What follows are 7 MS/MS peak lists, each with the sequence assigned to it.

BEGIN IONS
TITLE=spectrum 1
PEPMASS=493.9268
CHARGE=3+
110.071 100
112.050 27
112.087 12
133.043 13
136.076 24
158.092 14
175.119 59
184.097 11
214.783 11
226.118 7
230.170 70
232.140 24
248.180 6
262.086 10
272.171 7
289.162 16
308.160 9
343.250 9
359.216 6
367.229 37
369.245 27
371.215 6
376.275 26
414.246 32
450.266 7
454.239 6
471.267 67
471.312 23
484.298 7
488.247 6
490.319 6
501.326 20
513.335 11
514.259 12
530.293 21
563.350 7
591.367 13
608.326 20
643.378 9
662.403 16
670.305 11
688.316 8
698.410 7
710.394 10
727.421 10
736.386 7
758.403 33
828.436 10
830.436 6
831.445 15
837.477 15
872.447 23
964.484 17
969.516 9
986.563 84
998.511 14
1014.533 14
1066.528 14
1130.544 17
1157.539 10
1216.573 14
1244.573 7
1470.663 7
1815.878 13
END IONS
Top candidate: (+229.16)-HYLDNHGPAAR
Probability correct: 0.99
PTMs: a TMT 6/10/11-plex tag on the N-terminus | Calculated mass: 1478.7581 Da | Intensity explained: 47% | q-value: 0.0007 | Protein match: Lysophospholipase D GDPD3 (GDPD3, Q7L5L3) | Precursor neutral mass: 1478.759 Da
Peak annotations: {"Imm-H": 110.071, "Imm-R-NH3": 112.087, "Imm-Y": 136.076, "y1-NH3": 158.092, "y1": 175.119, "GPA internal": 226.118, "intact tag": 230.170, "b1": 367.229, "y4": 414.246, "y5-NH3": 454.239, "y5": 471.267, "p-NH3 3+": 488.247, "b2": 530.293, "y6": 608.326, "b3": 643.378, "b4": 758.403, "b5": 872.447, "b7": 1066.528}

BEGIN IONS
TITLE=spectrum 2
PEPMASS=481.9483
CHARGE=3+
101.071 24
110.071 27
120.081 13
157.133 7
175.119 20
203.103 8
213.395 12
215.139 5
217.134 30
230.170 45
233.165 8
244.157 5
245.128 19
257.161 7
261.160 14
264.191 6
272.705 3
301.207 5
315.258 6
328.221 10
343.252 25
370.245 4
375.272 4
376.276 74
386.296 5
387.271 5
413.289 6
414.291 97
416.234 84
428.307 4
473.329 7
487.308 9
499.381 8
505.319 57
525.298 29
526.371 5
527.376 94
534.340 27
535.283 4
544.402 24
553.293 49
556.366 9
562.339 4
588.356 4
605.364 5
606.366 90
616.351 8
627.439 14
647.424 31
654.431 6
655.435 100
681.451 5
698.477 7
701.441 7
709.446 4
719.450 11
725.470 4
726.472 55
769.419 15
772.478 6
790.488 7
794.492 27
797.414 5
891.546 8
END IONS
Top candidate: (+229.16)-ADHPFLFVIR
Probability correct: 0.99
PTMs: a TMT 6/10/11-plex tag on the N-terminus | Calculated mass: 1442.8237 Da | Intensity explained: 30% | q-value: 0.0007 | Protein match: Serpin B7 (SERPINB7, O75635) | Precursor neutral mass: 1442.823 Da
Peak annotations: {"Imm-H": 110.071, "Imm-F": 120.081, "y1": 175.119, "intact tag": 230.170, "b1": 301.207, "y3-NH3": 370.245, "y3": 387.271, "b2": 416.234, "a3": 525.298, "y4": 534.340, "b3-H2O": 535.283, "b3": 553.293, "y5": 647.424, "a5": 769.419, "y6": 794.492, "b5": 797.414, "y7": 891.546}

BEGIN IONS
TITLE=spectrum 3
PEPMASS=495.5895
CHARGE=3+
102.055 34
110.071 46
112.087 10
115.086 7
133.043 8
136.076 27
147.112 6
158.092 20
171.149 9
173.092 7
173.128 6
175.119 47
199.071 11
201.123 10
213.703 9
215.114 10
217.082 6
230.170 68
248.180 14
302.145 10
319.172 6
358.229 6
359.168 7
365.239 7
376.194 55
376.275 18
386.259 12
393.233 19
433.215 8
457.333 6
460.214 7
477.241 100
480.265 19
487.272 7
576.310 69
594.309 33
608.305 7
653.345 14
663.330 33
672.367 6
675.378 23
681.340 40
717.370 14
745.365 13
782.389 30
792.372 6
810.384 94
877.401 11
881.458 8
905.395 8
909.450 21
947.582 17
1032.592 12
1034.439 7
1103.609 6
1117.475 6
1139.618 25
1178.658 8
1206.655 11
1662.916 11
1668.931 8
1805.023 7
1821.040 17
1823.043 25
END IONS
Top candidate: (+229.16)-YSNSEVVTGSGR
Probability correct: 0.99
PTMs: a TMT 6/10/11-plex tag on the N-terminus | Calculated mass: 1483.7470 Da | Intensity explained: 69% | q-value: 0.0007 | Protein match: Cytoplasmic FMR1-interacting protein 1 (CYFIP1, Q7L576) | Precursor neutral mass: 1483.747 Da
Peak annotations: {"Imm-E": 102.055, "Imm-R-NH3": 112.087, "Imm-Y": 136.076, "y1-NH3": 158.092, "VT-CO internal": 173.128, "y1": 175.119, "SE-H2O internal": 199.071, "VT internal": 201.123, "y2-NH3": 215.114, "SE internal": 217.082, "intact tag": 230.170, "y3-NH3": 302.145, "y3": 319.172, "y4-NH3": 359.168, "a1": 365.239, "y4": 376.194, "b1": 393.233, "y5-NH3": 460.214, "y5": 477.241, "b2": 480.265, "y6": 576.310, "b3": 594.309, "a4": 653.345, "b4-H2O": 663.330, "y7": 675.378, "b4": 681.340, "a5": 782.389, "b5-H2O": 792.372, "b5": 810.384, "a6": 881.458, "b6": 909.450}

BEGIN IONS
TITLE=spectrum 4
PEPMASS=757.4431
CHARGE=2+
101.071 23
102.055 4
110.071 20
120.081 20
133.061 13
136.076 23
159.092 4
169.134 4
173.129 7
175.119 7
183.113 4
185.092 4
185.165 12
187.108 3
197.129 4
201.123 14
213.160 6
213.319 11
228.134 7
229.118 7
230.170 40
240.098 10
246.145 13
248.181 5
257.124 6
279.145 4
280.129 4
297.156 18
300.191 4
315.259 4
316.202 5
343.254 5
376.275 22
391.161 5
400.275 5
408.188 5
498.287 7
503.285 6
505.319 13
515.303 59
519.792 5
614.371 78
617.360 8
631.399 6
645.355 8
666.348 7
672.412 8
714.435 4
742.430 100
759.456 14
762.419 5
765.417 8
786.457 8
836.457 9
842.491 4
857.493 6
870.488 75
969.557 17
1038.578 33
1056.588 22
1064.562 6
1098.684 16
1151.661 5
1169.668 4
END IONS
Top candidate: (+229.16)-DLGLEIGELAVR
Probability correct: 0.85
PTMs: a TMT 6/10/11-plex tag on the N-terminus | Calculated mass: 1512.8714 Da | Intensity explained: 20% | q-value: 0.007 | Protein match: Protocadherin beta-2 (PCDHB2, Q9Y5E7) | Precursor neutral mass: 1512.872 Da
Peak annotations: {"Imm-E": 102.055, "y1": 175.119, "intact tag": 230.170, "b3": 515.303, "y10-H2O 2+": 519.792, "b8-H2O": 1038.578, "b8": 1056.588, "b9-H2O": 1151.661, "b9": 1169.668}

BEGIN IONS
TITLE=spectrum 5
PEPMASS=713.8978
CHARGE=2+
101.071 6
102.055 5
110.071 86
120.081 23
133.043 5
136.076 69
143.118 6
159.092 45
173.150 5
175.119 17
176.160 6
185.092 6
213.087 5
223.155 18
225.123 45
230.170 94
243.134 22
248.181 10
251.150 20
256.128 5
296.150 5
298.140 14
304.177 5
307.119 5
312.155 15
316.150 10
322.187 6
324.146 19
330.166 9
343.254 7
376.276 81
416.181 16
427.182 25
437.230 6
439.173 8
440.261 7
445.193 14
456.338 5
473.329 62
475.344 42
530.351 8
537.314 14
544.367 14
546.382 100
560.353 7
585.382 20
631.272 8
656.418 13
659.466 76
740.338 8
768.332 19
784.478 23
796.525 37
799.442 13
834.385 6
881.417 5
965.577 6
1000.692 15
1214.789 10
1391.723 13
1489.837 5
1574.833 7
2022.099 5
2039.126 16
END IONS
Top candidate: (+42.01)-SLSDWHLAVK(+229.16)
Probability correct: 0.99
PTMs: acetylation on the N-terminus and a TMT 6/10/11-plex tag on K10 | Calculated mass: 1425.7819 Da | Intensity explained: 65% | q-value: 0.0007 | Protein match: Ubiquitin-like protein 7 (UBL7, Q96S82) | Precursor neutral mass: 1425.781 Da
Peak annotations: {"a1": 102.055, "Imm-H": 110.071, "Imm-W": 159.092, "HL-CO internal": 223.155, "b2-H2O": 225.123, "intact tag": 230.170, "b2": 243.134, "HL internal": 251.150, "WH-CO internal": 296.150, "LSD-H2O internal": 298.140, "b3-H2O": 312.155, "LSD internal": 316.150, "HLA internal": 322.187, "WH internal": 324.146, "b3": 330.166, "y1": 376.276, "b4-H2O": 427.182, "WHL internal": 437.230, "DWH internal": 439.173, "b4": 445.193, "y2": 475.344, "y3": 546.382, "b5": 631.272, "y4": 659.466, "a6": 740.338, "b6": 768.332, "y5": 796.525, "b7": 881.417, "y6-NH3": 965.577}

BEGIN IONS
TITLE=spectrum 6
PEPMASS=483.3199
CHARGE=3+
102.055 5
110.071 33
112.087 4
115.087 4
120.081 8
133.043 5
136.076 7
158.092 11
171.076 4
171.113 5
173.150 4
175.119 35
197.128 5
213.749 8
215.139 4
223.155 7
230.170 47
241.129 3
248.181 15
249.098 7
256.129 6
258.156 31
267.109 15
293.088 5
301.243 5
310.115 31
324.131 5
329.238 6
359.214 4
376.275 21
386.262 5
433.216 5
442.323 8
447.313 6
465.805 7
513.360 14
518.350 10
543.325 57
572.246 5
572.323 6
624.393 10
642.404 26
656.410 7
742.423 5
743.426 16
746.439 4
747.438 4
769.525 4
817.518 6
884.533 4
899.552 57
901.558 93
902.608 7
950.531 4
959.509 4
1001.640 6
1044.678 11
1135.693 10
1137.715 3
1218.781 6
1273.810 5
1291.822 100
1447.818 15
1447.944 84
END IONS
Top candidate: (+229.16)-EK(+229.16)TIAAK(+229.16)
Probability correct: 0.90
PTMs: a TMT 6/10/11-plex tag on the N-terminus, a TMT 6/10/11-plex tag on K2 and a TMT 6/10/11-plex tag on K7 | Calculated mass: 1446.9378 Da | Intensity explained: 20% | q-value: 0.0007 | Protein match: Lon protease homolog, mitochondrial (LONP1, P36776) | Precursor neutral mass: 1446.938 Da
Peak annotations: {"Imm-E": 102.055, "intact tag": 230.170, "b1": 359.214, "y1": 376.275, "y2": 447.313, "b4 2+": 465.805, "y3": 518.350, "b3": 817.518, "b5": 1001.640, "p": 1447.944}

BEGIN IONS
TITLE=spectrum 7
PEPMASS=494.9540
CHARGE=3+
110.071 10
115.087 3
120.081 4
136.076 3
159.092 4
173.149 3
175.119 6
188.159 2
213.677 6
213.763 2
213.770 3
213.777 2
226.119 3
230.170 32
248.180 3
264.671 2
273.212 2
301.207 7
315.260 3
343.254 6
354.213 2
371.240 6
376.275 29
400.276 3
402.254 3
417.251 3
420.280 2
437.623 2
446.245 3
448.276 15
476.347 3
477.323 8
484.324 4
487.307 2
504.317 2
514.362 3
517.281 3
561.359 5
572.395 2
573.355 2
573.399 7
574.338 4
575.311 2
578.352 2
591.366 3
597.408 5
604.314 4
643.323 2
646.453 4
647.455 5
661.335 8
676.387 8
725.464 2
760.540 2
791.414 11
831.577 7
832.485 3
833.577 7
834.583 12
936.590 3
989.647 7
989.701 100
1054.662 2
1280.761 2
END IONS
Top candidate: (+229.16)-SEASGPQLLPVR
Probability correct: 0.90
PTMs: a TMT 6/10/11-plex tag on the N-terminus | Calculated mass: 1481.8405 Da | Intensity explained: 19% | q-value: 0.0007 | Protein match: NAD kinase 2, mitochondrial (NADK2, Q4G0N4) | Precursor neutral mass: 1481.840 Da
Peak annotations: {"y1": 175.119, "intact tag": 230.170, "y3-NH3": 354.213, "y3": 371.240, "b2": 446.245, "y4": 484.324, "b3": 517.281, "y11-NH3 2+": 575.311, "y5": 597.408, "b4": 604.314, "b5-H2O": 643.323, "b5": 661.335, "y6": 725.464}

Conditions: The sample under study is from Homo sapiens. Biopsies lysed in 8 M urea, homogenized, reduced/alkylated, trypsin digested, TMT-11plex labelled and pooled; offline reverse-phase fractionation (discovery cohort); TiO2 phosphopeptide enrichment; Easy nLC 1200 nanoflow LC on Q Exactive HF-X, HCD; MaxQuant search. The protease used was trypsin. Tandem mass spectra were obtained on Q Exactive HF-X. Peaks come from MaxQuant's processed lists, in which most multiply charged fragments are given as 1+.